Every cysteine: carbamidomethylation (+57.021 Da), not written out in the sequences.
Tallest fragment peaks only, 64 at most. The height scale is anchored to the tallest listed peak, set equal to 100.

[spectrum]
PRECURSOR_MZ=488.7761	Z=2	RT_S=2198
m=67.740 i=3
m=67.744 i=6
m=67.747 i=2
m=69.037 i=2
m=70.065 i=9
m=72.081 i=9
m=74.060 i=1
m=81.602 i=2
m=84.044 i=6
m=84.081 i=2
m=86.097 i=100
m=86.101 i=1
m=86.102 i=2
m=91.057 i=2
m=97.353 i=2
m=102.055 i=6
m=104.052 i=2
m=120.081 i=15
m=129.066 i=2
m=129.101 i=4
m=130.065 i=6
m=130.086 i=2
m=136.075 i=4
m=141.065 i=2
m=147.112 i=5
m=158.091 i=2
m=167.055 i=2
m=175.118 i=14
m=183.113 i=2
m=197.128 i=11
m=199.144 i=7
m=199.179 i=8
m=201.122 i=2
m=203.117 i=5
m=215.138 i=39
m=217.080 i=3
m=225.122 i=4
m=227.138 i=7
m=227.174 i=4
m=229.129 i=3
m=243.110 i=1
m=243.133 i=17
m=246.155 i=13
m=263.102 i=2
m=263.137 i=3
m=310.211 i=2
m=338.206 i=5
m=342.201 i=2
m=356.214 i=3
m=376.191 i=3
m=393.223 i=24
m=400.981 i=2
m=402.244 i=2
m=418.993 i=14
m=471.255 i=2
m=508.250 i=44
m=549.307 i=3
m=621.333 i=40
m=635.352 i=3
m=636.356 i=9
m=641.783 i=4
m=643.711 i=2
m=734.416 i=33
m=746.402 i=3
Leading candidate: ELLLDFAR 99%
Mods: none
Chemical formula: C45H73N11O13
Calculated monoisotopic mass: 975.5389 Da
Precursor mass error: -1.3 ppm
Explained intensity: 70%
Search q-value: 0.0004
Neutral mass: 975.538 Da
Identified fragments: 84.044: Imm-E-H2O; 86.097: Imm-L/I; 102.055: a1; 120.081: Imm-F; 158.091: y1-NH3; 175.118: y1; 199.179: int LL-CO; 215.138: a2; 225.122: b2-H2O; 227.174: int LL; 229.129: y2-NH3; 243.133: b2; 246.155: y2; 263.102: int DF; 338.206: b3-H2O; 342.201: int LLD; 356.214: b3; 393.223: y3; 508.250: y4; 621.333: y5; 734.416: y6

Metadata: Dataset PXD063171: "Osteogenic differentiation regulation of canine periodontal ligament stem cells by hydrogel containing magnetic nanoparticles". The sample analysed here came from Canis lupus lupus. Sample conditions: material: periodontal ligament stem cells. enzyme=trypsin. The mass spectrometer used for acquisition was Q Exactive.